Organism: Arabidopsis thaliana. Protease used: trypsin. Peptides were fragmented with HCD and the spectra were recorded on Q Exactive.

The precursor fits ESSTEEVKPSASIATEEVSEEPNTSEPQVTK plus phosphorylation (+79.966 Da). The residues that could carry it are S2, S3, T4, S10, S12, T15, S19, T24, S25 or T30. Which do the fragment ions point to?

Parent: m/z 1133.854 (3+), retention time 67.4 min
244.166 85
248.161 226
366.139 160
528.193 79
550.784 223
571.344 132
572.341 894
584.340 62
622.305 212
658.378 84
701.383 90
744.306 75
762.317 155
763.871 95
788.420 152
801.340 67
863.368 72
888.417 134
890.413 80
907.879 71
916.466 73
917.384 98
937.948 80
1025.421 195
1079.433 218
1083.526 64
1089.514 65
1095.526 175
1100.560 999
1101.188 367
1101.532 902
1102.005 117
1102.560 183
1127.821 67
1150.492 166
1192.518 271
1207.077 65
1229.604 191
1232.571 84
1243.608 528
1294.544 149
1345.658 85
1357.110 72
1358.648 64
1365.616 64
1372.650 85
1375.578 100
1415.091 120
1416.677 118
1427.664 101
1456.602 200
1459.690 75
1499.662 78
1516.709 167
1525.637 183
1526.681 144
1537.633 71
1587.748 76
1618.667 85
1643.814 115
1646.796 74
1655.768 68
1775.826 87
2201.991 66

The ions b17++ at 888.417, y13 at 1525.637 and b17 at 1775.826 fit S19 and not T15. Compatible with y10++ at 550.784, y10 at 1100.560 and y11 at 1229.604: S19. Not compatible: T24. With the modification on S19 there is a fit to y10++ at 550.784, y10 at 1100.560 and y11 at 1229.604; with it on S25 there is not. The modification lies on S19, hence ESSTEEVKPSASIATEEVS[Phospho]EEPNTSEPQVTK.

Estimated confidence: 90%
Ion assignments: 248.161 [y2 +TK]; 572.341 [y5 +PQV]; 701.383 [y6 +E]; 788.420 [y7 +S]; 1100.560 [y10 +PNT]; 550.784 [y10++]; 1229.604 [y11 +E]; 1358.648 [y12 +E]; 1525.637 [y13 +S[Phospho]]; 762.317 [b7]; 890.413 [b8 +K]; 1232.571 [b12]; 1345.658 [b13 +I]; 1416.677 [b14 +A]; 1646.796 [b16 +TE]; 1775.826 [b17 +E]; 888.417 [b17++]; 937.948 [b18++ +V]; 1150.492 [b21++ +S[Phospho]EE]; 1083.526 [y10-NH3]; 1427.664 [y13-H3PO4]; 763.871 [y14-H3PO4++]; 1655.768 [y15-H3PO4]; 744.306 [b7-H2O]; 2201.991 [b21-H3PO4]; 1365.616 [b26-H3PO4++]; 1101.188 [precursor-H3PO4+++]; 1101.532 [precursor-H3PO4+++ isotope]
Looks chimeric with: ESQEQQANNNADAVDEAAGSEPTEEESPIDVK, charge 3, m/z 1134.50; its peaks: 571.344 [y5]; 658.378 [y6]; 801.340 [b7]; 916.466 [y8]; 1243.608 [y11]; 1372.650 [y12]; 1459.690 [y13]; 1516.709 [y14]; 1587.748 [y15]